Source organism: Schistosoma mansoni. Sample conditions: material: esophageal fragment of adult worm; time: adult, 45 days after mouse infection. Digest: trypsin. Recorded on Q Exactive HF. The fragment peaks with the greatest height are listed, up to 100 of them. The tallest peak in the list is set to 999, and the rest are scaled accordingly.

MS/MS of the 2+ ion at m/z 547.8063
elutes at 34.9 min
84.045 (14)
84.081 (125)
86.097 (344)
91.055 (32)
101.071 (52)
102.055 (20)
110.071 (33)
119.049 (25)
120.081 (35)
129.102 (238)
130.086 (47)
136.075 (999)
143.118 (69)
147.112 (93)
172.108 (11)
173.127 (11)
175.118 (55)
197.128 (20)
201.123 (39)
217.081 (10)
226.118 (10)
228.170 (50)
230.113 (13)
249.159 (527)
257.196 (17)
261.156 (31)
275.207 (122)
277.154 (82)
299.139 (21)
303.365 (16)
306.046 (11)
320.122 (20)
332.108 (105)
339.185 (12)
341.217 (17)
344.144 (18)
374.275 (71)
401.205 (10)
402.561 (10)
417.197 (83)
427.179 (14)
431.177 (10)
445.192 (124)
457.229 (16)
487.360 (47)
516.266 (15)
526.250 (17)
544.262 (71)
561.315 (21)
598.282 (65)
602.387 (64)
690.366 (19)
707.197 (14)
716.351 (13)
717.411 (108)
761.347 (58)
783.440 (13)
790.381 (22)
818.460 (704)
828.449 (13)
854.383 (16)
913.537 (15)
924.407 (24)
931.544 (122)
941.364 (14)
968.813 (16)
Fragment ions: Y immonium at 136.075, y7 at 818.460, a2 at 249.159, L/I immonium at 86.097, y1-H2O at 129.102, K-NH3 immonium at 84.081, LTDD internal at 445.192, y2 at 275.207, y8 at 931.544, y6 at 717.411, TDD internal at 332.108, y1 at 147.112, b2 at 277.154, y3 at 374.275, y5 at 602.387, VK internal at 228.170, y4 at 487.360, y1-NH3 at 130.086, DDI internal at 344.144, y2-H2O at 257.196, y8-H2O at 913.537, TD internal at 217.081
Candidate peptides:
#1 YLTDDIVKK (confidence 99%)
Modifications: none
Precursor mass error: -3.5 ppm
Share of listed intensity explained: 78%
Cleavages seen: 8 of 8
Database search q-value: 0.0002
Observed mass: 1093.598 Da
Residues whose order the peaks leave open: none